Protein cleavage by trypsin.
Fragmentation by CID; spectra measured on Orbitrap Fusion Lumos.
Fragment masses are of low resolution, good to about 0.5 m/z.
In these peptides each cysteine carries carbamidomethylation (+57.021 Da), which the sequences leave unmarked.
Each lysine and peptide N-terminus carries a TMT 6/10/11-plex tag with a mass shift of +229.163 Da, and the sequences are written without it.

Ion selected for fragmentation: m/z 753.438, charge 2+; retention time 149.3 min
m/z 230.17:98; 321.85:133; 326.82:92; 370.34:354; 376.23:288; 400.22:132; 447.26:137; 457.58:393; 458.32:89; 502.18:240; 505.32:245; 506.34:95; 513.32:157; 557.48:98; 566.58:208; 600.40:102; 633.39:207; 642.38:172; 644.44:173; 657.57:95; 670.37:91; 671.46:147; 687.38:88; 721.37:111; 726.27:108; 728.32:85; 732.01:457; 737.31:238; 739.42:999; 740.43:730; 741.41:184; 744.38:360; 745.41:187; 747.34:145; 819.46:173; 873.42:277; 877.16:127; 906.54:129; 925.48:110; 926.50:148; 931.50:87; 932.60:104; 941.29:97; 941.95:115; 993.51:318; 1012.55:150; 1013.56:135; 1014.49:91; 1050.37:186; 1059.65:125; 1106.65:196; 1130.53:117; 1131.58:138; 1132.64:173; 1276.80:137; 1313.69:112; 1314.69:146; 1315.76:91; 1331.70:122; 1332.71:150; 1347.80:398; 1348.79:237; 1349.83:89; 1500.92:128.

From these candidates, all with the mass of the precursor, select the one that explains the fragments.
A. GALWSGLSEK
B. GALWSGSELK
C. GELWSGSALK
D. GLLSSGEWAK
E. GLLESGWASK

Candidate D.

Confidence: 0.99
What each peak is: 376.23 y1+; 400.22 b2+; 447.26 y2+; 513.32 b3+; 600.40 b4+; 633.39 y3+; 687.38 b5+; 819.46 y5+; 873.42 b7+; 906.54 y6+; 993.51 y7+; 1059.65 b8+; 1106.65 y8+; 1130.53 b9+